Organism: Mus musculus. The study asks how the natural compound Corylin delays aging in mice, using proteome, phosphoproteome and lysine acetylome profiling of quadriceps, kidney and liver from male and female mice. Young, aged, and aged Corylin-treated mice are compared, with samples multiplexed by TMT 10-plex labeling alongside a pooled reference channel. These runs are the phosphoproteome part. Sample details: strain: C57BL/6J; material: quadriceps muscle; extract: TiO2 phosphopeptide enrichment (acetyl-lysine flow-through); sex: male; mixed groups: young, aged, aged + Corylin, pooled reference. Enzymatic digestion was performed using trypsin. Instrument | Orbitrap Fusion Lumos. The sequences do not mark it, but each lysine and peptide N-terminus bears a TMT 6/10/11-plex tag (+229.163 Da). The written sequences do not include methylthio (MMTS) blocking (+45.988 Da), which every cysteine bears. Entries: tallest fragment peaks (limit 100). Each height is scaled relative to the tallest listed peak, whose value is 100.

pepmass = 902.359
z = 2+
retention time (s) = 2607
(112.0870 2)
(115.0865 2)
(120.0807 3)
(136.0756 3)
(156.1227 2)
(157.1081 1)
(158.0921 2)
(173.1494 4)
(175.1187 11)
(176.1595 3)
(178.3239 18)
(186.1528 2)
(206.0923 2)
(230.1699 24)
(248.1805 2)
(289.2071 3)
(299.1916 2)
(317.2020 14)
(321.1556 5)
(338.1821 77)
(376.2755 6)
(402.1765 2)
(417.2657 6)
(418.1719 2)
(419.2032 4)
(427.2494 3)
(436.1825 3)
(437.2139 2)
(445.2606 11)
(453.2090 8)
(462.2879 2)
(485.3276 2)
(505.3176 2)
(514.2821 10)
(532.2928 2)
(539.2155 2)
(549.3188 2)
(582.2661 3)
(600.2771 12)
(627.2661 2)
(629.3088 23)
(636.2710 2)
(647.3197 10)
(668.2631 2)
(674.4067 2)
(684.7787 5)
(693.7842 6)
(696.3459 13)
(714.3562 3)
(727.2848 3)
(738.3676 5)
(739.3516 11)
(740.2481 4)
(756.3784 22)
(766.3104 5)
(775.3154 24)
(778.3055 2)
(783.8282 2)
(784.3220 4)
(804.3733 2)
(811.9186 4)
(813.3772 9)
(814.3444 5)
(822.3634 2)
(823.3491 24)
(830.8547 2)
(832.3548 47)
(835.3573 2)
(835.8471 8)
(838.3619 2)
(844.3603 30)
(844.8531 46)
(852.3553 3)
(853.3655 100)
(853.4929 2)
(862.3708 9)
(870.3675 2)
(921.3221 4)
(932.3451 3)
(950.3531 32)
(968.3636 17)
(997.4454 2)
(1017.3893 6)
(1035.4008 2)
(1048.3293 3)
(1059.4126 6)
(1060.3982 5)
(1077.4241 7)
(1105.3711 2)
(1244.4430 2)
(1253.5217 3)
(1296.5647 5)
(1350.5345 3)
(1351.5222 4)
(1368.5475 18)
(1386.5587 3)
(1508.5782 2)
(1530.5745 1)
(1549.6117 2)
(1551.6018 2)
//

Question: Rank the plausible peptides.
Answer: SQS(+79.97)DCGDFRDYR
ID confidence: confident, 98%

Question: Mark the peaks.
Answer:
853.37  p-H3PO4^2+
338.18  y2
950.35  b7-H3PO4
230.17  cleaved tag
629.31  b4-H3PO4
756.38  y5
1368.55  b10-H3PO4
317.20  b1
445.26  b2
175.12  y1
739.35  y5-NH3
514.28  b3-H3PO4
453.21  y3
1077.42  y8
417.27  a2
1059.41  y8-H2O
738.37  y5-H2O
321.16  y2-NH3
684.78  b10-H3PO4^2+
766.31  b11-H3PO4^2+
1060.40  y8-NH3
419.20  internal-DFR
436.18  y3-NH3
289.21  a1
136.08  imm Y
1253.52  b9-H3PO4
727.28  b4
427.25  b2-H2O
1048.33  b7
582.27  internal-FRDY
120.08  imm F
158.09  y1-NH3
627.27  b9-H3PO4^2+
778.31  b5-H3PO4
112.09  imm R-NH3
539.22  y8^2+
157.11  y1-H2O

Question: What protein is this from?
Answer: CapZ-interacting protein (Rcsd1, Q3UZA1), residues 177 to 188.

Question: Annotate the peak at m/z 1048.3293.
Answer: You are looking at b7 at m/z 1048.3293, which corresponds to the first 7 residues (SQSDCGD), charge 1+.